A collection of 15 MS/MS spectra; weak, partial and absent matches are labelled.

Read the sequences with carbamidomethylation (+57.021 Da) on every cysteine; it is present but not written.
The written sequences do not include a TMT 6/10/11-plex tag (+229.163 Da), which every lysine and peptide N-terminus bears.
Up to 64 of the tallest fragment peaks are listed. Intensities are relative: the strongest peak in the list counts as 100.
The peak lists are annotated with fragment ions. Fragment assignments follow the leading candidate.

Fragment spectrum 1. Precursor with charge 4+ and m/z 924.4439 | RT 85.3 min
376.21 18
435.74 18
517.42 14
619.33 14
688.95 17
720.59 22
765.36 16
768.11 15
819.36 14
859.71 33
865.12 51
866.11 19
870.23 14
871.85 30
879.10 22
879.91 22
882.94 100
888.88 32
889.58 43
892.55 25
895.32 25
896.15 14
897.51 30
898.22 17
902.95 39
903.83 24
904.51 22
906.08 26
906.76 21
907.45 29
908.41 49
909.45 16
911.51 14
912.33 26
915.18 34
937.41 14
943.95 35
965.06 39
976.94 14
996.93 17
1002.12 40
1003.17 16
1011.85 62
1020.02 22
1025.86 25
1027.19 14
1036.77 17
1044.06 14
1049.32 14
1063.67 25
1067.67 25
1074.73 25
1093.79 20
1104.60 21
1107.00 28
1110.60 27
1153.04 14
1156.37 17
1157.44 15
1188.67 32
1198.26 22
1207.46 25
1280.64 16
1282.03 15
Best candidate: unknown
Neutral mass: 3693.746 Da

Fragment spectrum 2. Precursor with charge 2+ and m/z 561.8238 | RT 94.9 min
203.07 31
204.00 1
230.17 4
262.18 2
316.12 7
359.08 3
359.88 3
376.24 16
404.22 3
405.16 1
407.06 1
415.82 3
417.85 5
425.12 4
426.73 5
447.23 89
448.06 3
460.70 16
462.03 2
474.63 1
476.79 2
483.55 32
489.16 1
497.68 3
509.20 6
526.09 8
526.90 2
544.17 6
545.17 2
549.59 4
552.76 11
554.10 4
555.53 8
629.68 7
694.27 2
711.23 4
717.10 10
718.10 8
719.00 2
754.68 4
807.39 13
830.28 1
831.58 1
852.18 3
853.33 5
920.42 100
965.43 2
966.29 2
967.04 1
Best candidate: unassigned
Neutral mass: 1121.633 Da

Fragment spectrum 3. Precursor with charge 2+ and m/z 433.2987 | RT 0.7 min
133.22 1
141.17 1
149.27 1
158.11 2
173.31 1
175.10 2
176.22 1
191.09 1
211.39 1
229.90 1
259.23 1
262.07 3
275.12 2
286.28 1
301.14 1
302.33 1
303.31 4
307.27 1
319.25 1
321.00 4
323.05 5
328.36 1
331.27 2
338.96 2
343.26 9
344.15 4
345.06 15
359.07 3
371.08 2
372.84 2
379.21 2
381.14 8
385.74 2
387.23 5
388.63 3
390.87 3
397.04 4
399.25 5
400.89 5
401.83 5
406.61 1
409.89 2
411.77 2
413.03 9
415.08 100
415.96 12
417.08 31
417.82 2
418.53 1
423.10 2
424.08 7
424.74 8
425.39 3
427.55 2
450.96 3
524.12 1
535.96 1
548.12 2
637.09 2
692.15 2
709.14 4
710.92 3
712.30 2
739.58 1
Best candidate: unassigned
Neutral mass: 864.583 Da

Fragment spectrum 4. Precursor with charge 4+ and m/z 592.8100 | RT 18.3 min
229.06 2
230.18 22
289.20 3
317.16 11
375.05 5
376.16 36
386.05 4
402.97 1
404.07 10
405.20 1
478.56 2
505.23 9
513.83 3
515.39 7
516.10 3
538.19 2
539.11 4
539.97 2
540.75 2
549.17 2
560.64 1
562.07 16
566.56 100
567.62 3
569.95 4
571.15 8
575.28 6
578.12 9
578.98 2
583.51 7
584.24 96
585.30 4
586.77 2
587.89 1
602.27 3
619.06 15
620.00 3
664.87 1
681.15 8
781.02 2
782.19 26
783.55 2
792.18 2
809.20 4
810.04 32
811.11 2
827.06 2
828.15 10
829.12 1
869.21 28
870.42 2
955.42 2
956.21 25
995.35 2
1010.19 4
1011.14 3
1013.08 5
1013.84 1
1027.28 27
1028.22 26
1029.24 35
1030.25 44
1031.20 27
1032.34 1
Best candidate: unidentified
Neutral mass: 2367.211 Da

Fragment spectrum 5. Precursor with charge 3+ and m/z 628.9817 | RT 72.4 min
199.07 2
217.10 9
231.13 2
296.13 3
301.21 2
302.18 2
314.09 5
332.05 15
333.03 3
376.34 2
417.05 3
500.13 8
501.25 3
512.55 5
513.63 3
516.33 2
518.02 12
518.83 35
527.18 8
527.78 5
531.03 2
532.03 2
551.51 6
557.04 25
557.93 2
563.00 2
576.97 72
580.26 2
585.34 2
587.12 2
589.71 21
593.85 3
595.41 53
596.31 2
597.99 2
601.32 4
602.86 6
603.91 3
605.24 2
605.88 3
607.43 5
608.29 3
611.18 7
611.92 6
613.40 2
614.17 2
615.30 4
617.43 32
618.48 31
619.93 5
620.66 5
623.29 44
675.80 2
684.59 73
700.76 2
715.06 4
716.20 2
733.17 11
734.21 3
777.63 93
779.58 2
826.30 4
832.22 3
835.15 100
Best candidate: none found
Neutral mass: 1883.923 Da

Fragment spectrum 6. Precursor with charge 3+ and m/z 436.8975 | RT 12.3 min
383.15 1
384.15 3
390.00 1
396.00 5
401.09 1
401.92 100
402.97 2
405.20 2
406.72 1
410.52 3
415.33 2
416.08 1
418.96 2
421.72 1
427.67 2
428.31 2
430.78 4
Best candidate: no reliable match
Neutral mass: 1307.671 Da

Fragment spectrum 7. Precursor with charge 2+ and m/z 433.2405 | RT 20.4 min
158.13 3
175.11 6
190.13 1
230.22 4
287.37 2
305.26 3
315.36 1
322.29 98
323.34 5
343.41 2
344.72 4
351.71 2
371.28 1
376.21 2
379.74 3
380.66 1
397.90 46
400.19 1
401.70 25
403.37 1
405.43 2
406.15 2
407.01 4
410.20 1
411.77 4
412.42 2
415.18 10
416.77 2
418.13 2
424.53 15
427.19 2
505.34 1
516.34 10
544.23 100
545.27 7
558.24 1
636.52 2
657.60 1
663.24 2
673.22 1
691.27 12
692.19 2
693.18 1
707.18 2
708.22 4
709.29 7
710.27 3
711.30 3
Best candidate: unknown
Neutral mass: 864.466 Da

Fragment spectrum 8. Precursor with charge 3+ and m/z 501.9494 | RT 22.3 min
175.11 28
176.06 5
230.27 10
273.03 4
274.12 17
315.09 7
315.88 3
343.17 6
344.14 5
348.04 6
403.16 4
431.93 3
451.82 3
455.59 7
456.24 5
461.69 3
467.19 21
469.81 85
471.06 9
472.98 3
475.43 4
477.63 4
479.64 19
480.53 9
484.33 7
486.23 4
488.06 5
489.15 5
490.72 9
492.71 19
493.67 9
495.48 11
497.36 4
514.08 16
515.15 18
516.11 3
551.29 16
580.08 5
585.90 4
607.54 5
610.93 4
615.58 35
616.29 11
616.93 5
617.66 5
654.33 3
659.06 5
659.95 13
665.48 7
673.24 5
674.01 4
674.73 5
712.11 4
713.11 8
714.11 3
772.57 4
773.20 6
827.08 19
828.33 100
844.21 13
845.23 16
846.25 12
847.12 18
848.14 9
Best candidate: no peptide assigned
Neutral mass: 1502.826 Da

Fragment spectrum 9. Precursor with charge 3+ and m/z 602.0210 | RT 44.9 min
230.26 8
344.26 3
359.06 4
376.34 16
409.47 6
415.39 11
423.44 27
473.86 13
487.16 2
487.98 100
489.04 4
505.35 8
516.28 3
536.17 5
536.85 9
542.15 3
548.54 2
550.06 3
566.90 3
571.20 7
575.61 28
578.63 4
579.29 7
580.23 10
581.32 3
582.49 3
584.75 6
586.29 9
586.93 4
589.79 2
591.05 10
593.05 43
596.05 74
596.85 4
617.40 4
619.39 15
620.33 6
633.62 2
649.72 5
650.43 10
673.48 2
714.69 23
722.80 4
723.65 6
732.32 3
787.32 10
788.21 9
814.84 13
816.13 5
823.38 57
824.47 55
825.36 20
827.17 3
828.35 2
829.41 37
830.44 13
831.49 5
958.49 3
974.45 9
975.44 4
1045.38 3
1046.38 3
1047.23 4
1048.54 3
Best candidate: unidentified
Neutral mass: 1803.041 Da

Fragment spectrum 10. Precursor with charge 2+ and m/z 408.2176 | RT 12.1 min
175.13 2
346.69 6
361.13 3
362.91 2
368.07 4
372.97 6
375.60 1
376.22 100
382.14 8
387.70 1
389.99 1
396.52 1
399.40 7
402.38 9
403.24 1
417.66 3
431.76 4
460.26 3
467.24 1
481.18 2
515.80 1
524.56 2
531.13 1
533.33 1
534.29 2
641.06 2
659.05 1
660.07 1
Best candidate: no confident match
Neutral mass: 814.421 Da

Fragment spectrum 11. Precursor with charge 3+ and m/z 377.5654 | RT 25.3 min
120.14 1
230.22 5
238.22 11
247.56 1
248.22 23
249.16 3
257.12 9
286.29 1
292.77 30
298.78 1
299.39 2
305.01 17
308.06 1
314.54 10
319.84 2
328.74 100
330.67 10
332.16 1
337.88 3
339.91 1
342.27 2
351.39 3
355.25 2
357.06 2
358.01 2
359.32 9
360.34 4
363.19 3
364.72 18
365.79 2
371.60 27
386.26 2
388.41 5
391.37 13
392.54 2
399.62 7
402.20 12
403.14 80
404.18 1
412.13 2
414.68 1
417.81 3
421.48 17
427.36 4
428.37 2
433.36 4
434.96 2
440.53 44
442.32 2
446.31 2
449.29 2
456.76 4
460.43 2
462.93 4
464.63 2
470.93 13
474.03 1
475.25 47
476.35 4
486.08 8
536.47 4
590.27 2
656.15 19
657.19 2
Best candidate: unassigned
Neutral mass: 1129.674 Da

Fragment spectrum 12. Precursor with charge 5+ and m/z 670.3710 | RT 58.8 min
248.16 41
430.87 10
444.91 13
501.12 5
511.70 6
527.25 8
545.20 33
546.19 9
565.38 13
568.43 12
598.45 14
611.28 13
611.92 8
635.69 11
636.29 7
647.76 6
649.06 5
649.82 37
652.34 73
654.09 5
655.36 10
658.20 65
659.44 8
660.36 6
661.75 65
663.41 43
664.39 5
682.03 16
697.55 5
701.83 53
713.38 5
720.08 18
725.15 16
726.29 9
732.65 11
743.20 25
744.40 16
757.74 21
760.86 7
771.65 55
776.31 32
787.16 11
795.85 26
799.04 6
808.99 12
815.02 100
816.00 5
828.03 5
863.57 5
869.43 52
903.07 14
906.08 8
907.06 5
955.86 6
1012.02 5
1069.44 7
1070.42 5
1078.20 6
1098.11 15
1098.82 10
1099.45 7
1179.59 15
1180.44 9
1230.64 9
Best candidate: unidentified
Neutral mass: 3346.819 Da

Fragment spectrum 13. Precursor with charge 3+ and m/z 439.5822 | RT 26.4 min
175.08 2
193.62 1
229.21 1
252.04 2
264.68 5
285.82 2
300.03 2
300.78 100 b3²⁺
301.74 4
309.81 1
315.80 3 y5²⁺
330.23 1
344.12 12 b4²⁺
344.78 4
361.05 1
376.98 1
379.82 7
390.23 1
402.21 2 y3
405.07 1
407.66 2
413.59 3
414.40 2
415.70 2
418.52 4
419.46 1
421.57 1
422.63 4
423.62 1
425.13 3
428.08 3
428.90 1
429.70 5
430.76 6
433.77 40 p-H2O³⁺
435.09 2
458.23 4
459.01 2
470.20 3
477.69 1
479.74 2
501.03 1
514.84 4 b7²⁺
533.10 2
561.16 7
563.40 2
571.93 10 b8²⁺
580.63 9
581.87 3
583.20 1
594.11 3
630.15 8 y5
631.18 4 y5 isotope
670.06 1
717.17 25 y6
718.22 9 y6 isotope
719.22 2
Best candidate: RVDSPMLNR
Probability correct: 0.90
Chemical formula: C52[13C]4H98N17[15N]O16S
Neutral mass: 1315.725 Da
Order not fixed by the main ion series: R1-D3, P5-M6

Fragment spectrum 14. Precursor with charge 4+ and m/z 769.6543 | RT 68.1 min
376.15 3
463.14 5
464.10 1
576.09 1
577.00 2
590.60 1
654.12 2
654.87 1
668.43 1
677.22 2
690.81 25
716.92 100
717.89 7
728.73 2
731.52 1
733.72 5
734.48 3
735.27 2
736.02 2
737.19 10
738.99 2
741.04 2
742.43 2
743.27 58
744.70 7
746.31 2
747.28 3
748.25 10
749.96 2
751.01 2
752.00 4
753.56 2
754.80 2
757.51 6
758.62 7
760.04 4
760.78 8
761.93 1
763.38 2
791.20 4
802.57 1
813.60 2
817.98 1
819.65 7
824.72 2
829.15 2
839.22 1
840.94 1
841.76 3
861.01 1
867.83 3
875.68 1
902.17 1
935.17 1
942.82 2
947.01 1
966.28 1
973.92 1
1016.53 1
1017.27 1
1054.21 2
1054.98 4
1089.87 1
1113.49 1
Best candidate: unknown
Neutral mass: 3074.588 Da

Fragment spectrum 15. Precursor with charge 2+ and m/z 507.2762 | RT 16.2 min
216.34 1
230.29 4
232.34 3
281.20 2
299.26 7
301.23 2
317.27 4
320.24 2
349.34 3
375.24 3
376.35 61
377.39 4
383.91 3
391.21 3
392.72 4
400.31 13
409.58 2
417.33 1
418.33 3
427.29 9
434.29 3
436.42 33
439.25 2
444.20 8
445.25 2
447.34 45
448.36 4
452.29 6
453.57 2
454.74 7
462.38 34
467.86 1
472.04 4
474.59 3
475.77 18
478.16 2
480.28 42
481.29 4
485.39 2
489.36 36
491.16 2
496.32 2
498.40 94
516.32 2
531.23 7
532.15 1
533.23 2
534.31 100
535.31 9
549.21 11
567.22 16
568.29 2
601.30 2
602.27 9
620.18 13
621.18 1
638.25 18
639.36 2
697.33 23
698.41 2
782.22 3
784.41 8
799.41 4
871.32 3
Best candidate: unassigned
Neutral mass: 1012.538 Da

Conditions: This sample is of Mus musculus origin. The study asks how loss of sacsin, the protein mutated in the inherited cerebellar ataxia ARSACS, causes cellular deficits. Sacsin knockout and wild type human SH-SY5Y cells and mouse primary cortical neurons were profiled by proteome, phosphoproteome, kinome and surfaceome analyses. The single run here is a TMT-multiplexed primary neuron proteome search result that combines both genotypes. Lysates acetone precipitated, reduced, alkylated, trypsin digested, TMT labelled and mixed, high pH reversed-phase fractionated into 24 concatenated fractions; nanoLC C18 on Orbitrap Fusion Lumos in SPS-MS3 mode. Protease for the digest: trypsin. Fragmentation method: CID. MS2 resolution: low (0.5 m/z tolerance).